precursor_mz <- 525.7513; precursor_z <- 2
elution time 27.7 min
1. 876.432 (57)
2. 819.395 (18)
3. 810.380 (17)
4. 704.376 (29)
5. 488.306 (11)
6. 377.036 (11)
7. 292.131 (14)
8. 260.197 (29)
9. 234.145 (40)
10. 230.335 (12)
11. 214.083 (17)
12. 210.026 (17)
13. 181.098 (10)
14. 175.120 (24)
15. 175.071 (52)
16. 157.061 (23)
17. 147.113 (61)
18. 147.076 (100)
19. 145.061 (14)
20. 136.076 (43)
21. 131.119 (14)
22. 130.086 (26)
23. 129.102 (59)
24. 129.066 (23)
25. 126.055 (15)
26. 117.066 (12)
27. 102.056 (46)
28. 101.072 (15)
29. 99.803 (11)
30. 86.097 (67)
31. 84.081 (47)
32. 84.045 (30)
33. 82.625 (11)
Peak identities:
84.045 → imm. E-H2O
84.081 → imm. K-NH3
86.097 → imm. L/I
102.056 → imm. E
117.066 → int. SG-CO
129.102 → y1-H2O
130.086 → y1-NH3
145.061 → int. SG
147.076 → a2
147.113 → y1
157.061 → b2-H2O
175.071 → b2
214.083 → b3-H2O
260.197 → y2
488.306 → y4
704.376 → y6
876.432 → y8
Hits: {"SSGDTDEVLK": 0.99}
Chemical formula: C42H71N11O20; Mass error: +0.3 ppm; Intensity explained: 70%; Species: Homo sapiens; Precursor neutral mass: 1049.488 Da; Cleavage: one end was not made by the enzyme; Order not shown by the fragments: G3-D4, T5-D6, E7-V8

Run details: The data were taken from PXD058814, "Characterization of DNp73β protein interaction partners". The sample under study is from Homo sapiens. Sample conditions: strain: Saos-2; material: cells; genotype: adenoviral overexpression of DNp73beta; extract: co-immunoprecipitate. Digest: trypsin. The peptide ions were fragmented by HCD; the mass spectrometer was Q Exactive HF.